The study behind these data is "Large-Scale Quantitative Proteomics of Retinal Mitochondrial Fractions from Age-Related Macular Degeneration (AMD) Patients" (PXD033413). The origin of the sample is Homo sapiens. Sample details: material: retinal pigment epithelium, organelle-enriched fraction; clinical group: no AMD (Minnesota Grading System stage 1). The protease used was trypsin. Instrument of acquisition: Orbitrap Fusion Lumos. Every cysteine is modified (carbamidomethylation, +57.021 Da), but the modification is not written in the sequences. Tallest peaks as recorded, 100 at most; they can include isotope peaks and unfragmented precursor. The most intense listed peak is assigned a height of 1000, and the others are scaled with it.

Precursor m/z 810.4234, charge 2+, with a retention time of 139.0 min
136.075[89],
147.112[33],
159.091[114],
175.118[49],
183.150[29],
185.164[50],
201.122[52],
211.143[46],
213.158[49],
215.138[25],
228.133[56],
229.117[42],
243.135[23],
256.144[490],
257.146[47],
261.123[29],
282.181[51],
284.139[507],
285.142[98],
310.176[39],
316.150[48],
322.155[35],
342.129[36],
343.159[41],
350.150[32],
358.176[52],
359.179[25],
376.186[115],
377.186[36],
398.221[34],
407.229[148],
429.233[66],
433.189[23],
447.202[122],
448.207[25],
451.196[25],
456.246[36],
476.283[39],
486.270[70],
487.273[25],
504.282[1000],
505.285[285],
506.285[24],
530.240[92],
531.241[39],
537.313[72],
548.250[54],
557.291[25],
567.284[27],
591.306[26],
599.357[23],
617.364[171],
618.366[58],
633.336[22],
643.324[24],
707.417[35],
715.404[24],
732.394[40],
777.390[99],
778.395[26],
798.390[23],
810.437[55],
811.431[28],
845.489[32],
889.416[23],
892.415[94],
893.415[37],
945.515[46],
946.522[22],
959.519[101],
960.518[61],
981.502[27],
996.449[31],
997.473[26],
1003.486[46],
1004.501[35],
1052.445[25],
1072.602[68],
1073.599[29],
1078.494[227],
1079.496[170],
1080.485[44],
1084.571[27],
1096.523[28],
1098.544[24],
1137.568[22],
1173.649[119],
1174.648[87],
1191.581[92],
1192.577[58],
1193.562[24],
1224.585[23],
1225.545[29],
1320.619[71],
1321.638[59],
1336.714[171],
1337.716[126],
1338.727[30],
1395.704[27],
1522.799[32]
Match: PWYTINLDLPPYK, probability 99%
Molecular formula: C80H114N16O20 | Monoisotopic mass: 1618.8395 Da | Precursor mass error: -4.5 ppm | Matched intensity: 68% | Backbone bonds with an ion: 11 of 12 | Protein match: Acid ceramidase (ASAH1, Q13510) | Protein positions: 48-60 | Order not shown by the fragments: N6-L7
Labelled peaks: 147.112 y1, 310.176 y2, 407.229 y3, 504.282 y4, 617.364 y5, 732.394 y6, 959.519 y8, 1072.602 y9, 1173.649 y10, 1336.714 y11, 1522.799 y12, 284.139 b2, 447.202 b3, 548.250 b4, 1003.486 b8, 486.270 y4-H2O, 530.240 b4-H2O, 643.324 b5-H2O, 256.144 a2, 183.150 internal LP-CO, 201.122 internal LD-CO, 211.143 internal LP, 215.138 internal TI, 228.133 internal IN, 229.117 internal LD, 261.123 internal PY, 322.155 internal WY-CO, 343.159 internal NLD, 350.150 internal WY, 358.176 internal PPY, 433.189 internal WYT-H2O, 451.196 internal WYT, 456.246 internal INLD, 136.075 imm. Y, 159.091 imm. W, 257.146 a2 13C, 285.142 b2 13C, 359.179 internal PPY 13C, 448.207 b3 13C, 487.273 y4-H2O 13C, 505.285 y4 13C, 506.285 y4 13C2, 531.241 b4-H2O 13C, 618.366 y5 13C, 960.518 y8 13C, 1073.599 y9 13C, 1174.648 y10 13C, 1337.716 y11 13C, 1338.727 y11 13C2